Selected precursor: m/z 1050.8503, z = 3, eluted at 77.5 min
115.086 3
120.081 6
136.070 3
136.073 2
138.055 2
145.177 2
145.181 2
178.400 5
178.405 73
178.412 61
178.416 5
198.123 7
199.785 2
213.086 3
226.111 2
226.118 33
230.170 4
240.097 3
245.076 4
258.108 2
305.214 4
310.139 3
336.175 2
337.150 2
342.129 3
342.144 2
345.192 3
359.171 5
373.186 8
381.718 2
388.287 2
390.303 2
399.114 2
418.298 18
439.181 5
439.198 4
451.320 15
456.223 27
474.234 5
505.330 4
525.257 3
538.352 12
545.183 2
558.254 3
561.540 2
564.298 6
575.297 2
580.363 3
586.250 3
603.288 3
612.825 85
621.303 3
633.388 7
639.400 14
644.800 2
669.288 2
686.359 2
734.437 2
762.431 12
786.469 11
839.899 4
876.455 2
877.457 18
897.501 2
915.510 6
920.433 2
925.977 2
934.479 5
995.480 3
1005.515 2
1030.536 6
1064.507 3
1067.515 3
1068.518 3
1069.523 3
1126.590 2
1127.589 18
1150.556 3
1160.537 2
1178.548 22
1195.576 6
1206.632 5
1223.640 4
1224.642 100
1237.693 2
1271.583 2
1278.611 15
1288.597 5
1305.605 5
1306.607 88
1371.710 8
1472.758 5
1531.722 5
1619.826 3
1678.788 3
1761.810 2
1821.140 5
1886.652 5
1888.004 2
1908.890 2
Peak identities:
y8	1224.642
b9	1306.607
y8++	612.825
int QP	226.118
b8	1178.548
y7	1127.589
b5	877.457
b1	418.298
a9	1278.611
y1	451.320
y3	639.400
b4	762.431
y2	538.352
y4	786.469
y9	1371.710
int PQF	373.186
b3	633.388
int QP-CO	198.123
y5	915.510
y6	1030.536
y7++	564.298
immonium F	120.081
b9-H2O	1288.597
y8-H2O	1206.632
b11	1531.722
y10	1472.758
int PQFT	474.234
b6	934.479
int PPDE	439.181
b2	505.330
int ED	245.076
whole tag	305.214
int PPD	310.139
b12	1678.788
int PDE	342.129
int PPDEF	586.250
int PQFTF	621.303
int PD	213.086
a8	1150.556
int QE-H2O	240.097
y11	1619.826
y9++	686.359
b8-H2O	1160.537
a4	734.437
b14-H2O	1908.890
int QE	258.108
b13-H2O	1761.810
y5-H2O	897.501
a1	390.303
Peptide call: [TMTpro]-ISQEDGDEQPQFTFPPDEFTSK[TMTpro]
Est. probability: 99%
Other candidates: none close
Chemical formula: C128[13C]14H210N28[15N]4O48
Share of listed intensity explained: 67%
Backbone bonds with an ion: 19 of 21
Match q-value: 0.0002
Order taken from the database: D7-E8, P10-Q11

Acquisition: Sample from Homo sapiens. The sample: strain: HCT116; material: cell lysate; extract: soluble fraction after 48-58 °C heat gradient; multiplexed treatments: water control, O-acetyl-ADP-ribose, ADP-ribose, nicotinamide, NAD, AMP (1 mM each). Digestion protease: trypsin. Precursors were fragmented using HCD; instrument: Orbitrap Fusion Lumos.